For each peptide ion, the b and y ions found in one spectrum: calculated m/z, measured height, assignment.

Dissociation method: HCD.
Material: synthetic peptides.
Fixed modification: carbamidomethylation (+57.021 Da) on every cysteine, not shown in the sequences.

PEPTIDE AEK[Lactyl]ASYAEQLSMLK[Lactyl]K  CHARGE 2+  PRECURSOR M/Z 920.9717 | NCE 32
401.203 [100] [b3]
1369.703 [40] [y11]
347.229 [39] [y2]
678.385 [33] [y5]
1119.608 [33] [y9]
1440.740 [30] [y12]
1282.671 [26] [y10]
201.087 [25] [b2]
460.313 [22] [y3]
1048.571 [22] [y8]
147.113 [21] [y1]
591.353 [18] [y4]
472.240 [16] [b4]
791.470 [15] [y6]
919.528 [9] [y7]
722.336 [6] [b6]
397.190 [4] [b7(2+)]
559.272 [3] [b5]
922.415 [3] [b8]
1640.856 [3] [y13]
793.373 [3] [b7]
820.932 [1] [y13(2+)]
1250.590 [1] [b11]
625.799 [1] [b11(2+)]
1050.474 [1] [b9]
691.319 [1] [b12(2+)]
1494.714 [1] [b13]

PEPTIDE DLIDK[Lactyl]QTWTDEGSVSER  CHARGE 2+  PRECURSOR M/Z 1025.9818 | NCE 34
1266.560 [100] [y11]
175.119 [92] [y1]
1165.512 [61] [y10]
229.118 [58] [b2]
979.433 [55] [y9]
763.358 [48] [y7]
634.315 [35] [y6]
1394.618 [33] [y12]
878.385 [30] [y8]
457.229 [22] [b4]
391.194 [21] [y3]
1709.761 [17] [y14]
342.202 [16] [b3]

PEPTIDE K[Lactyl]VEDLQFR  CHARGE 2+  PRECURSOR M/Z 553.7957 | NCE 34
807.400 [100] [y6]
906.468 [37] [y7]
563.330 [29] [y4]
175.119 [26] [y1]
678.357 [19] [y5]
300.192 [15] [b2]
450.246 [7] [y3]
322.187 [5] [y2]
429.234 [3] [b3]
544.261 [2] [b4]
657.345 [2] [b5]

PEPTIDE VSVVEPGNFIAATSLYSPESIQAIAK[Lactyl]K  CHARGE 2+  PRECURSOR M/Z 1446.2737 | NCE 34
1156.657 [100] [y10]
1243.689 [80] [y11]
418.266 [70] [y3]
286.176 [58] [b3]
1406.753 [43] [y12]
347.229 [42] [y2]
730.446 [38] [y6]
602.387 [38] [y5]
531.350 [32] [y4]
1849.991 [31] [y17]
1707.916 [29] [y15]
1606.869 [23] [y14]
187.108 [22] [b2]
1778.953 [21] [y16]
930.562 [21] [y8]
385.245 [19] [b4]
1519.837 [19] [y13]
1735.890 [17] [b17]
843.530 [13] [y7]
147.113 [13] [y1]
782.404 [8] [b8]
929.473 [7] [b9]
1963.075 [6] [y18]
1113.594 [6] [b11]
1189.634 [6] [y22(2+)]

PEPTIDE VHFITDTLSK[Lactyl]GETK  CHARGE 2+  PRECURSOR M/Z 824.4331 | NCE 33
237.135 [100] [b2]
384.203 [64] [b3]
1411.731 [52] [y12]
1151.579 [39] [y10]
1264.663 [32] [y11]
721.373 [18] [y6]
434.225 [16] [y4]
774.899 [15] [y13(2+)]
935.504 [14] [y8]
634.341 [11] [y5]
248.160 [11] [y2]
1050.531 [9] [y9]
147.113 [6] [y1]
834.457 [6] [y7]
497.287 [6] [b4]
598.335 [3] [b5]
814.409 [3] [b7]
713.362 [2] [b6]
927.493 [2] [b8]

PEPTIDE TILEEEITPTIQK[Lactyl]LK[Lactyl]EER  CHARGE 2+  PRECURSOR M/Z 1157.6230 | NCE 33
1385.763 [100] [y10]
1486.811 [54] [y11]
215.139 [34] [b2]
175.119 [20] [y1]
1599.895 [19] [y12]
1074.579 [12] [y7]
328.223 [9] [b3]
457.266 [9] [b4]
946.520 [9] [y6]
304.162 [9] [y2]
1728.938 [8] [y13]
715.351 [8] [b6]
586.308 [8] [b5]
633.320 [6] [y4]
433.204 [5] [y3]
1857.980 [5] [y14]
746.404 [5] [y5]
1288.711 [4] [y9]
1187.663 [3] [y8]

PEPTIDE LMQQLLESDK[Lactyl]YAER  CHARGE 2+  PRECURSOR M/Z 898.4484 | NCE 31
1069.480 [100] [y8]
1182.564 [93] [y9]
940.437 [68] [y7]
175.119 [48] [y1]
1295.648 [45] [y10]
738.378 [41] [y5]
501.249 [31] [b4]
373.190 [31] [b3]
538.262 [29] [y4]
614.333 [29] [b5]
245.132 [27] [b2]
375.199 [24] [y3]
853.405 [20] [y6]
1423.706 [17] [y11]
304.162 [15] [y2]
1551.765 [8] [y12]
1492.735 [5] [b12]
535.243 [4] [y8(2+)]
1258.635 [3] [b10]
648.328 [3] [y10(2+)]
727.417 [2] [b6]
1421.698 [2] [b11]
1058.519 [1] [b9]
591.786 [1] [y9(2+)]
711.353 [1] [b11(2+)]

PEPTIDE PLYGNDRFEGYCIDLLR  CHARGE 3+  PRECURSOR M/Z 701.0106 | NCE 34
211.144 [100] [b2]
789.429 [72] [y6]
175.119 [40] [y1]
516.314 [25] [y4]
629.398 [25] [y5]
288.203 [21] [y2]
401.287 [18] [y3]
1092.511 [6] [b9]

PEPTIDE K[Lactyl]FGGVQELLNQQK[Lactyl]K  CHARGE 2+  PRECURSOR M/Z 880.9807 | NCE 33
1413.770 [100] [y12]
717.389 [96] [y5]
830.473 [67] [y6]
405.213 [62] [b3]
1200.658 [60] [y9]
943.557 [58] [y7]
348.192 [56] [b2]
347.229 [54] [y2]
1072.600 [51] [y8]
462.235 [40] [b4]
603.346 [32] [y4]
561.303 [30] [b5]
147.113 [28] [y1]
1356.748 [25] [y11]
1299.727 [24] [y10]
475.287 [22] [y3]
1560.838 [18] [y13]
818.404 [9] [b7]

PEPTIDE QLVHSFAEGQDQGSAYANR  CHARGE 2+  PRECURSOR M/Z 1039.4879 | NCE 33
594.299 [100] [y5]
175.119 [34] [y1]
360.199 [23] [y3]
523.262 [23] [y4]
242.150 [16] [b2]

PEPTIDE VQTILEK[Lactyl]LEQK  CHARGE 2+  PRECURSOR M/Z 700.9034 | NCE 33
228.134 [100] [b2]
1173.672 [74] [y9]
959.541 [65] [y7]
147.113 [62] [y1]
329.182 [44] [b3]
846.457 [36] [y6]
717.414 [30] [y5]
1072.625 [29] [y8]
517.298 [24] [y4]
275.171 [13] [y2]
404.214 [11] [y3]
442.266 [7] [b4]
480.274 [5] [y7(2+)]
555.350 [4] [b5]

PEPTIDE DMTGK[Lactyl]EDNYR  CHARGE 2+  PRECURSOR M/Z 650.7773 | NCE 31
953.432 [100] [y7]
696.295 [85] [y5]
1054.480 [61] [y8]
175.119 [57] [y1]
247.075 [50] [b2]
567.252 [38] [y4]
896.411 [27] [y6]
452.225 [26] [y3]
338.182 [24] [y2]
448.709 [24] [y6(2+)]
348.122 [14] [b3]
527.744 [12] [y8(2+)]
477.220 [12] [y7(2+)]
605.260 [6] [b5]
849.329 [1] [b7]
734.303 [1] [b6]

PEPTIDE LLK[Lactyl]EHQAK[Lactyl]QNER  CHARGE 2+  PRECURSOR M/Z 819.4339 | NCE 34
817.416 [100] [y6]
945.475 [92] [y7]
1082.534 [89] [y8]
1211.576 [67] [y9]
706.350 [61] [y10(2+)]
175.119 [45] [y1]
541.771 [36] [y8(2+)]
746.379 [35] [y5]
427.292 [34] [b3]
1411.692 [33] [y10]
546.263 [23] [y4]
693.393 [22] [b5]
762.892 [21] [y11(2+)]
821.452 [16] [b6]
418.204 [13] [y3]